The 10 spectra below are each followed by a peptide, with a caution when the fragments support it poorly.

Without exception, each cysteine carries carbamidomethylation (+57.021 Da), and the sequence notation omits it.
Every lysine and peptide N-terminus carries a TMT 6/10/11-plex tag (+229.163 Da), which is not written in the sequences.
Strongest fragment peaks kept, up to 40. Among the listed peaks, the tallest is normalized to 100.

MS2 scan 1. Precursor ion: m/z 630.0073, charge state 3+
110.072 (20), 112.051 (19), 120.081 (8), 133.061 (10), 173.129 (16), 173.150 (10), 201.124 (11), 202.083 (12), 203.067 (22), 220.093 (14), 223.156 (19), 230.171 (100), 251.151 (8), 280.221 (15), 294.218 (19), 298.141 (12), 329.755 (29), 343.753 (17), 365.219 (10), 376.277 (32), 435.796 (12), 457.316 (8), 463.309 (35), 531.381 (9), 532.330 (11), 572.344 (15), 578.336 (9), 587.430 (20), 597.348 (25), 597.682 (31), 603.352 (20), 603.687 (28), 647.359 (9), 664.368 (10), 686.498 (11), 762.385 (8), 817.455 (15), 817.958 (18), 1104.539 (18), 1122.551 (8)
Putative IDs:
* KVPSASDS[Phospho]DSK (0.98)
Calculated mass: 1886.9959 Da; Bonds covered: 7 of 10; Protein match: Hepatoma-derived growth factor-related protein 2 (Hdgfl2, Q3UMU9); Organism: Mus musculus
Annotated peaks:
| m/z | ion |
|---|---|
| 230.171 | cleaved tag |
| 463.309 | y2 |
| 376.277 | y1 |
| 597.682 | parent-H3PO4+++ 13C |
| 597.348 | parent-H3PO4+++ |
| 587.430 | b1 |
| 294.218 | b1++ |
| 223.156 | y2-H2O++ |
| 1104.539 | y9-H3PO4 |
| 343.753 | b2++ |
| 572.344 | b7++ |
| 435.796 | b4++ |
| 686.498 | b2 |
| 664.368 | b9-H3PO4++ |
| 647.359 | y4-H3PO4 |
| 578.336 | y3 |
| 762.385 | y5-H3PO4 |

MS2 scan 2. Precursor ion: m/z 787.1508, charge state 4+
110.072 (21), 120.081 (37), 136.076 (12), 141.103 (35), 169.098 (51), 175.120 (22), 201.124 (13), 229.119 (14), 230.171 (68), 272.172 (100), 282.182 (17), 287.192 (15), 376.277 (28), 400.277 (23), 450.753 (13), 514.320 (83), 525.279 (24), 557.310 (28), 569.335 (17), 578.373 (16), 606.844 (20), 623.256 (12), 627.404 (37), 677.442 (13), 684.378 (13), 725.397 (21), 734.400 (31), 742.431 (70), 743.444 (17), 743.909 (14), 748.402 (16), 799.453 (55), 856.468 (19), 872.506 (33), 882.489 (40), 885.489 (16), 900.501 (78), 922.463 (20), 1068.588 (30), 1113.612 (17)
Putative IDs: no peptide assigned

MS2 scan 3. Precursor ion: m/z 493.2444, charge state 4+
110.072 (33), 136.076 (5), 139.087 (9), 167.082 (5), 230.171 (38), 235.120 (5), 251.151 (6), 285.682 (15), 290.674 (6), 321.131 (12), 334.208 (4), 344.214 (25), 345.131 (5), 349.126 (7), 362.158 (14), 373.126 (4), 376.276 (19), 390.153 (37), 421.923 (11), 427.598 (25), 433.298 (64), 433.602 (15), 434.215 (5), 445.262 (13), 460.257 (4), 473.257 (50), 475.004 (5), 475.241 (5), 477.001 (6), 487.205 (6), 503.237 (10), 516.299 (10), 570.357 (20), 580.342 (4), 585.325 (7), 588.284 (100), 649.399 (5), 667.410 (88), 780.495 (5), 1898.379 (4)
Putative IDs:
* NEDPSS[Phospho]NHLPHGK (0.50)
* NEDPS[Phospho]SNHLPHGK (0.45)
Protein match: Protein GOLM2 (Golm2, Q6P2L7); Organism: Mus musculus
Annotated peaks, assuming the first:
| m/z | ion |
|---|---|
| 588.284 | b3 |
| 667.410 | y4 |
| 433.298 | y2 |
| 473.257 | b2 |
| 230.171 | cleaved tag |
| 110.072 | H immonium |
| 344.214 | b1 |
| 570.357 | y3 |
| 376.276 | y1 |
| 285.682 | y3++ |
| 445.262 | a2 |
| 516.299 | y7++ |
| 251.151 | HL internal |
| 235.120 | PH internal |
| 780.495 | y5 |
| 649.399 | y4-H2O |
| 334.208 | y4++ |

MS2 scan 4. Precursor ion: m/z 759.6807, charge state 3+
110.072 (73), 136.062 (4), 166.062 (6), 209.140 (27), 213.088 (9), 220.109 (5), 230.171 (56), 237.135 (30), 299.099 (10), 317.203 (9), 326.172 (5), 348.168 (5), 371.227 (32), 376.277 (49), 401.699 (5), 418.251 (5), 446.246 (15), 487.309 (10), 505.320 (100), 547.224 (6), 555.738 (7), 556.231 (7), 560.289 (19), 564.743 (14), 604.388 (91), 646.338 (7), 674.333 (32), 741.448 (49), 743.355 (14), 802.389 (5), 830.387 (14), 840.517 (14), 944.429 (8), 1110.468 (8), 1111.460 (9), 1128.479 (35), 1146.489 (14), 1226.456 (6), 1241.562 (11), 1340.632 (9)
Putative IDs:
* SENNS[Phospho]SNS[Phospho]DIVHVEK (0.70)
* SENNSS[Phospho]NS[Phospho]DIVHVEK (0.25)
Protein match: Bcl-2-like protein 13 (Bcl2l13, P59017); Organism: Mus musculus
Annotated peaks, assuming the first:
| m/z | ion |
|---|---|
| 505.320 | y2 |
| 604.388 | y3 |
| 110.072 | H immonium |
| 230.171 | cleaved tag |
| 741.448 | y4 |
| 376.277 | y1 |
| 371.227 | y4++ |
| 674.333 | b4 |
| 237.135 | VH internal |
| 209.140 | VH-CO internal |
| 560.289 | b3 |
| 446.246 | b2 |
| 743.355 | b5-H3PO4 |
| 840.517 | y5 |
| 830.387 | b6-H3PO4 |
| 487.309 | y2-H2O |
| 317.203 | b1 |
| 944.429 | b7-H3PO4 |
| 646.338 | a4 |
| 1226.456 | b9-H3PO4 |
| 418.251 | a2 |

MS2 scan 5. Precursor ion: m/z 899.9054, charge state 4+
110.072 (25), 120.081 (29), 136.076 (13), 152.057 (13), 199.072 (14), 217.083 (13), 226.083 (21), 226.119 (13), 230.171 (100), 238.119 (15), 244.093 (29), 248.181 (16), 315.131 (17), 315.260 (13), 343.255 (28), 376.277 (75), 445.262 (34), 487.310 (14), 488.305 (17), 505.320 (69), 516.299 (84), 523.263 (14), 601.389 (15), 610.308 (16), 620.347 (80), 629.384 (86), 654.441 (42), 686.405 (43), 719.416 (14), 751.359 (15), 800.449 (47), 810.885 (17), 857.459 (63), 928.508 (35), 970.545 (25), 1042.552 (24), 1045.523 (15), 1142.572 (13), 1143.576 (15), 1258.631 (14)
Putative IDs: unidentified

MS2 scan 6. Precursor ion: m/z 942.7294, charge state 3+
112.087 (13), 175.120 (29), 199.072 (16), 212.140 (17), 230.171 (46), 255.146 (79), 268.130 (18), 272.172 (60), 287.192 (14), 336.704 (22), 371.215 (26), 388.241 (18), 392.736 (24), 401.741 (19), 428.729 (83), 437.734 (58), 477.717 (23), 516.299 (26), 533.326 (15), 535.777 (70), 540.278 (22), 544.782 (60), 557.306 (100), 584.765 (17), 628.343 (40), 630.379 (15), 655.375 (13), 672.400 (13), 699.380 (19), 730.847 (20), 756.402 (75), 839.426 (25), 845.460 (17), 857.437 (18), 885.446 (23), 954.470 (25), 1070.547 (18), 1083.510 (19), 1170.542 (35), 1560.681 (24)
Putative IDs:
* GTQRS[Phospho]DVDSSSESES[Phospho]EGAAPSTPR (0.98)
Calculated mass: 2825.1593 Da; Bonds covered: 13 of 23; Protein match: Treacle protein (Tcof1, O08784); Organism: Mus musculus
Annotated peaks:
| m/z | ion |
|---|---|
| 557.306 | y5 |
| 428.729 | b6-H3PO4++ |
| 255.146 | y2-NH3 |
| 756.402 | y8 |
| 535.777 | b8-H3PO4++ |
| 272.172 | y2 |
| 230.171 | cleaved tag |
| 628.343 | y6 |
| 1170.542 | y12-H3PO4 |
| 175.120 | y1 |
| 516.299 | b3 |
| 371.215 | b5-H3PO4++ |
| 954.470 | y10-H3PO4 |
| 1560.681 | y16-H3PO4 |
| 885.446 | y9 |
| 477.717 | b6++ |
| 336.704 | b4++ |
| 540.278 | y5-NH3 |
| 730.847 | b12-H3PO4++ |
| 699.380 | y7 |
| 1083.510 | y11-H3PO4 |
| 388.241 | b2 |
| 1070.547 | b8-H3PO4 |
| 584.765 | b8++ |
| 287.192 | b1 |
| 112.087 | R-NH3 immonium |
| 672.400 | b4 |
| 655.375 | b4-NH3 |

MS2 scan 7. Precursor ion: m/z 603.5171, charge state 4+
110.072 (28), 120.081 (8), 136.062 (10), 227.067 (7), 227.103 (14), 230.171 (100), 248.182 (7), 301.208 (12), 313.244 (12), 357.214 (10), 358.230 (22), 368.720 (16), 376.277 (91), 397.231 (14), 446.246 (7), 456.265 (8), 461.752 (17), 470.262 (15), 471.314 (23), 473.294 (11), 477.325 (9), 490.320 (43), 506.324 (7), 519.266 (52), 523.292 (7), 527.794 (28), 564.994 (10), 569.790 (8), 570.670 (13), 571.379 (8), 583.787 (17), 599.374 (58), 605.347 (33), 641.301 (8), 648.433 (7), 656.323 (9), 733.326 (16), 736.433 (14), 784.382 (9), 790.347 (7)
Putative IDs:
* QLQHGEDEDS[Phospho]DNEDNK (0.99)
Calculated mass: 2410.0328 Da; Bonds covered: 12 of 15; Protein match: Myb-binding protein 1A (Mybbp1a, Q7TPV4); Organism: Mus musculus
Annotated peaks:
| m/z | ion |
|---|---|
| 230.171 | cleaved tag |
| 376.277 | y1 |
| 599.374 | b3 |
| 519.266 | b7++ |
| 490.320 | y2 |
| 605.347 | y3 |
| 110.072 | H immonium |
| 471.314 | b2 |
| 358.230 | b1 |
| 583.787 | b8++ |
| 461.752 | b6++ |
| 368.720 | b4++ |
| 733.326 | b11-H3PO4++ |
| 736.433 | b4 |
| 397.231 | b5++ |
| 473.294 | y2-NH3 |
| 571.379 | a3 |
| 641.301 | b9++ |
| 790.347 | b12-H3PO4++ |

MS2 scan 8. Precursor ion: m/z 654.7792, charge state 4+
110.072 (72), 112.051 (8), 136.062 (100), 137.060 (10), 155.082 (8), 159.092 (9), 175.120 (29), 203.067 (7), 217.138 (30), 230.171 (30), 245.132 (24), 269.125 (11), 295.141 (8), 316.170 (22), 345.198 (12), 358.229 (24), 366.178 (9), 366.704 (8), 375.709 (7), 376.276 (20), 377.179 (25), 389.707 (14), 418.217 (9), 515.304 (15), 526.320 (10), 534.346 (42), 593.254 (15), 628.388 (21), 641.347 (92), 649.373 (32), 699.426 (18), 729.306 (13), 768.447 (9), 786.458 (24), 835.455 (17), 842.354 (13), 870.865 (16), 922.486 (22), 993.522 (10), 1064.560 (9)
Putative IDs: no reliable match

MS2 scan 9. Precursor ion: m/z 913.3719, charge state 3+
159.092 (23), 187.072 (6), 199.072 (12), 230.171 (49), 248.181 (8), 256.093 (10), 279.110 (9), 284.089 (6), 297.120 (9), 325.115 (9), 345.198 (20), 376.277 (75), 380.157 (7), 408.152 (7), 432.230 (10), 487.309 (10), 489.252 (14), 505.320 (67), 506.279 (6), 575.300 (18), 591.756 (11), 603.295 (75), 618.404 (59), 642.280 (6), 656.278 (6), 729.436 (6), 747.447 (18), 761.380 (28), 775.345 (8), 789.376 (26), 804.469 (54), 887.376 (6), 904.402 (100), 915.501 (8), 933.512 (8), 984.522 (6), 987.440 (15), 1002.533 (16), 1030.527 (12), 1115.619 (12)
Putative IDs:
* DSGNWDTS[Phospho]GS[Phospho]ELS[Phospho]EGELEK (0.50)
* DSGNWDT[Phospho]SGS[Phospho]ELS[Phospho]EGELEK (0.25)
* DSGNWDT[Phospho]S[Phospho]GSELS[Phospho]EGELEK (0.20)
Protein match: Pre-mRNA-processing factor 40 homolog A (Prpf40a, Q9R1C7); Organism: Mus musculus
Annotated peaks, assuming the first:
| m/z | ion |
|---|---|
| 904.402 | b6 |
| 603.295 | b4 |
| 376.277 | y1 |
| 505.320 | y2 |
| 618.404 | y3 |
| 804.469 | y5 |
| 230.171 | cleaved tag |
| 761.380 | a5 |
| 789.376 | b5 |
| 159.092 | W immonium |
| 345.198 | b1 |
| 747.447 | y4 |
| 575.300 | a4 |
| 1002.533 | y7-H3PO4 |
| 987.440 | b7-H2O |
| 489.252 | b3 |
| 1115.619 | y8-H3PO4 |
| 487.309 | y2-H2O |
| 432.230 | b2 |
| 933.512 | y6 |
| 915.501 | y6-H2O |
| 187.072 | EG internal |
| 729.436 | y4-H2O |
| 887.376 | b6-NH3 |

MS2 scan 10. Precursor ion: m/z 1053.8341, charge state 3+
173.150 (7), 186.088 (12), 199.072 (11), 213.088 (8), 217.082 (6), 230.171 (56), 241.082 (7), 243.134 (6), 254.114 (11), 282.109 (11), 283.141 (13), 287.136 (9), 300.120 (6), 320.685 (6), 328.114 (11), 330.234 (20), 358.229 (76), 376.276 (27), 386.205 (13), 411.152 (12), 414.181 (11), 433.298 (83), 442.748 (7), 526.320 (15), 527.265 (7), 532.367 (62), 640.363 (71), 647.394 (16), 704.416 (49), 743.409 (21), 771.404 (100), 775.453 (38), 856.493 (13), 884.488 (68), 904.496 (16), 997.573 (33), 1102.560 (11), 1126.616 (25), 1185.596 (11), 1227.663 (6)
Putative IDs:
* QPANMILETGQESETTS[Phospho]EEAGDVGK (0.65)
* QPANMILETGQES[Phospho]ETTSEEAGDVGK (0.15)
* QPANMILETGQESETT[Phospho]SEEAGDVGK (0.10)
* QPANMILETGQESET[Phospho]TSEEAGDVGK (0.10)
Protein match: Transport and Golgi organization protein 1 homolog (Mia3, Q8BI84); Organism: Mus musculus
Annotated peaks, assuming the first:
| m/z | ion |
|---|---|
| 771.404 | b5 |
| 433.298 | y2 |
| 358.229 | b1 |
| 640.363 | b4 |
| 884.488 | b6 |
| 532.367 | y3 |
| 230.171 | cleaved tag |
| 704.416 | y5 |
| 775.453 | y6 |
| 997.573 | b7 |
| 376.276 | y1 |
| 1126.616 | b8 |
| 743.409 | a5 |
| 330.234 | a1 |
| 904.496 | y7 |
| 647.394 | y4 |
| 526.320 | b3 |
| 283.141 | PAN internal |
| 856.493 | a6 |
| 186.088 | AN internal |
| 414.181 | PANM internal |
| 1102.560 | y9-H3PO4 |
| 199.072 | ES-H2O internal |
| 287.136 | TGQ internal |
| 527.265 | PANMI internal |
| 1227.663 | b9 |
| 217.082 | ES internal |
| 243.134 | LE internal |

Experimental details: This one is from Mus musculus. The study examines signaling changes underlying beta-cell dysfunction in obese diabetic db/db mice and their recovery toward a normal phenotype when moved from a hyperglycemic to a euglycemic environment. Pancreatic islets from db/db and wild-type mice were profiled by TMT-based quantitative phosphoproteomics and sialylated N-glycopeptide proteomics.